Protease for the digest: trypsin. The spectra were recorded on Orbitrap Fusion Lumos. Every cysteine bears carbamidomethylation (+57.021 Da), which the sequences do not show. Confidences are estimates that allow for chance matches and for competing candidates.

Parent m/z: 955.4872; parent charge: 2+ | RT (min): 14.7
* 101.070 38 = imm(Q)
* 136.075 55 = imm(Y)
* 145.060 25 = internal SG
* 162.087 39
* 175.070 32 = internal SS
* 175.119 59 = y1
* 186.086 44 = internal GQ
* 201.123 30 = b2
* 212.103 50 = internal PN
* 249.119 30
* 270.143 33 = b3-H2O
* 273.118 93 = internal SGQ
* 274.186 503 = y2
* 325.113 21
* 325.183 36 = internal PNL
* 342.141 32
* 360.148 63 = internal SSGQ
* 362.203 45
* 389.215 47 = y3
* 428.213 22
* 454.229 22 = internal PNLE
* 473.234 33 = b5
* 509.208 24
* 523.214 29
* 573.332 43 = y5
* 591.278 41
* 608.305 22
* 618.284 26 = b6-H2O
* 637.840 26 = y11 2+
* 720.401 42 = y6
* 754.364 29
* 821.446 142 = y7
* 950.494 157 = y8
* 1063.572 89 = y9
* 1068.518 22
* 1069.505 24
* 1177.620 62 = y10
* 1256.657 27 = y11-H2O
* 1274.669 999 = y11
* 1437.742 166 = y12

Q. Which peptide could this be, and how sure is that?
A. LSSGQYPNLETFALDVR - 99%

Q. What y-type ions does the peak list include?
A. y1, y2, y3, y5, y6, y7, y8, y9, y10, y11 and y12.

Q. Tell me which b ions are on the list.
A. b2 and b5.

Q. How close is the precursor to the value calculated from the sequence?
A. Error in ppm: +0.9 (calculated m/z 955.4863).

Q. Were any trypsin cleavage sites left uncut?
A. Missed sites: 0.